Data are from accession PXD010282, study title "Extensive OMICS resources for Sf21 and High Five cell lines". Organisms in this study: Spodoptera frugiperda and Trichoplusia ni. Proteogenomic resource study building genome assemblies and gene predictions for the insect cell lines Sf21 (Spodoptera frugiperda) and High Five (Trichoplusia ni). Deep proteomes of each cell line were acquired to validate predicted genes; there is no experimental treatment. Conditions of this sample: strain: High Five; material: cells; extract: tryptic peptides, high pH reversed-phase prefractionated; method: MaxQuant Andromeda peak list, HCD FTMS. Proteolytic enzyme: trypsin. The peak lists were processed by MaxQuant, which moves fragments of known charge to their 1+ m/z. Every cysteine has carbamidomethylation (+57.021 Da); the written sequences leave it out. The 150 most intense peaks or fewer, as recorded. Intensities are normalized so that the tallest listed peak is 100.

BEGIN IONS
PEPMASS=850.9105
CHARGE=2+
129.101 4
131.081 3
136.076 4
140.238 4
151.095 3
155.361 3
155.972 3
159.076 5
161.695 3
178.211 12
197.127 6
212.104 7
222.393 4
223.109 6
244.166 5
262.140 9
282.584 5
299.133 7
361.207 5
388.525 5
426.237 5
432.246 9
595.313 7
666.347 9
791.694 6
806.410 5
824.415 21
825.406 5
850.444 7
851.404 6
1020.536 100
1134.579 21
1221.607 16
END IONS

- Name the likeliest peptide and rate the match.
  GTASYSNPVSAAYAVDK
ID confidence: 0.99
Could also be: none close

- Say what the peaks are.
  y1-H2O 129.10
a2 131.08
Imm-Y 136.08
b2 159.08
int. PV 197.13
b3-H2O 212.10
y2 262.14
b4-H2O 299.13
y3 361.21
int. PVSAA 426.24
y4 432.25
y5 595.31
y6 666.35
y8-H2O 806.41
y8 824.42
y10 1020.54
y11 1134.58
y12 1221.61

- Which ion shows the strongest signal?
  You are looking at y10 at m/z 1020.536, which corresponds to the last 10 residues (PVSAAYAVDK), charge 1+.

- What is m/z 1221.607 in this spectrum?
  What appears at m/z 1221.607 is y12, namely the last 12 residues (SNPVSAAYAVDK), charge 1+.

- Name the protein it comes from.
  RNA-binding protein 45-like (LOC113494554, A0A7E5VKC4, Trichoplusia ni), residues 265 to 281.